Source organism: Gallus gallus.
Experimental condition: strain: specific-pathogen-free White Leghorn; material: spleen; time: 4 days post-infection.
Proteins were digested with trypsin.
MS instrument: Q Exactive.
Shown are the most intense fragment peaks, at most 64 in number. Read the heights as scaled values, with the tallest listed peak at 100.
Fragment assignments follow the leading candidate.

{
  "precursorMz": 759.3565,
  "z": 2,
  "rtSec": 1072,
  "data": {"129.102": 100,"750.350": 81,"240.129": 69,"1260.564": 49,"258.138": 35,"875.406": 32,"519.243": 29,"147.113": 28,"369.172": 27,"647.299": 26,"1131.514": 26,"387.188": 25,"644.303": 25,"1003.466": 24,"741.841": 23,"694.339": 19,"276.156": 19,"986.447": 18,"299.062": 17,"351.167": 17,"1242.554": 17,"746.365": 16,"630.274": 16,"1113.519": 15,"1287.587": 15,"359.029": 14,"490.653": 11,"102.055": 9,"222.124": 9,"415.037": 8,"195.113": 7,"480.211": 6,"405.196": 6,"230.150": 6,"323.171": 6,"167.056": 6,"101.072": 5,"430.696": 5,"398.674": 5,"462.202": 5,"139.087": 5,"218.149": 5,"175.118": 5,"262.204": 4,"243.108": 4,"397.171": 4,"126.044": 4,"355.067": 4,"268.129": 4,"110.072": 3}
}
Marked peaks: 147.113 -> y_1 +K; 276.156 -> y_2 +E; 405.196 -> y_3 +E; 519.243 -> y_4 +N; 647.299 -> y_5 +Q; 746.365 -> y_6 +V; 875.406 -> y_7 +E; 1003.466 -> y_8 +Q; 1131.514 -> y_9 +Q; 1260.564 -> y_10 +E; 387.188 -> b_3 +EKE; 1113.519 -> b_9; 1242.554 -> b_10 +E; 129.102 -> y_1-H2O; 630.274 -> y_5-NH3; 986.447 -> y_8-NH3; 369.172 -> b_3-H2O; 102.055 -> a_1; 230.150 -> a_2; 750.350 -> parent-H2O^2; 243.108 -> int QN; 101.072 -> imm. Q
Best match: EKEQQEVQNEEK (prob. 99%)
Chemical formula: C61H100N18O27
Calculated monoisotopic mass: 1516.7005 Da
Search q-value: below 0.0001
Species: Gallus gallus
Residues the ladder does not order: E1-K2